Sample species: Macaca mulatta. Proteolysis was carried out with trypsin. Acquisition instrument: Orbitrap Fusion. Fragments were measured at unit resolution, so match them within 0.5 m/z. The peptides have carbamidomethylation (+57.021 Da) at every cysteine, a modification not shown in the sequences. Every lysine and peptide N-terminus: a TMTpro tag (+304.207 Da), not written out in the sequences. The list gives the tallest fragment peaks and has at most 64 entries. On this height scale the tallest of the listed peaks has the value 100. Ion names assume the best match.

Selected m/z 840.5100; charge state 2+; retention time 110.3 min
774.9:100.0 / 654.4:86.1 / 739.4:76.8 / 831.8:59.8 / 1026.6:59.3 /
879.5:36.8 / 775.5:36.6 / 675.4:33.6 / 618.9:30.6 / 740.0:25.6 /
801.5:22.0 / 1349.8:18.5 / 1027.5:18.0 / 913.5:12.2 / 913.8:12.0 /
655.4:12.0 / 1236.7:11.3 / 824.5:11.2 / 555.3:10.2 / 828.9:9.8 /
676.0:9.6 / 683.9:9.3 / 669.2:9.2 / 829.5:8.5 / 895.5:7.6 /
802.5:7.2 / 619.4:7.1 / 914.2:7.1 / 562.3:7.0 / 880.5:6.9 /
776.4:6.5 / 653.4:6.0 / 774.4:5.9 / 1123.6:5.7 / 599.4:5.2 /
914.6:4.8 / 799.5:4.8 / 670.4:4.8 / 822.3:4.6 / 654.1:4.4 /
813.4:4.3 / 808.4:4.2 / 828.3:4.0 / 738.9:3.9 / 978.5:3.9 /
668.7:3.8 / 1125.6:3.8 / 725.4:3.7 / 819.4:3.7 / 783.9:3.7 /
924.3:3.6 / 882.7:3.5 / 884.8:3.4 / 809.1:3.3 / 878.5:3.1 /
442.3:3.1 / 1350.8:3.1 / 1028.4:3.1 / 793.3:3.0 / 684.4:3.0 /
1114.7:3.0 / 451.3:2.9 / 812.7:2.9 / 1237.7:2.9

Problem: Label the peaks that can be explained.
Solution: y7 at 801.5; y10 +PGA at 1026.6; y11 +V at 1125.6; b1 +H at 442.3; b2 +L at 555.3; b3 +V at 654.4; b5 +PG at 808.4; b6 +A at 879.5; b8 +PF at 1123.6; b9 +L at 1236.7; b9^2+ at 618.9; b10 +L at 1349.8; b10^2+ at 675.4; b11^2+ +Q at 739.4; b12^2+ +A at 774.9; p-H2O^2+ at 831.8; b3 iso1 at 655.4; y7 iso1 at 802.5; b6 iso1 at 880.5; y10 iso1 at 1027.5; b9 iso1 at 1237.7; b10 iso1 at 1350.8

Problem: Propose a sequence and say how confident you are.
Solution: HLVPGAPFLLQAL
Probability correct: 0.99

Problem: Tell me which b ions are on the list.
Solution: b1, b2, b3, b5, b6, b8, b9, b10, b11 and b12.

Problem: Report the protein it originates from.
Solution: Complement C4-B preproprotein (C4B, H9YW54), residues 377 to 389; number of other genes with the same peptide: 4.

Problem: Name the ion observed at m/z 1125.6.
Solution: That peak, m/z 1125.6, is y11: the last 11 residues (VPGAPFLLQAL), charge 1+.

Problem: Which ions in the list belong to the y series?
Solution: y7, y10 and y11.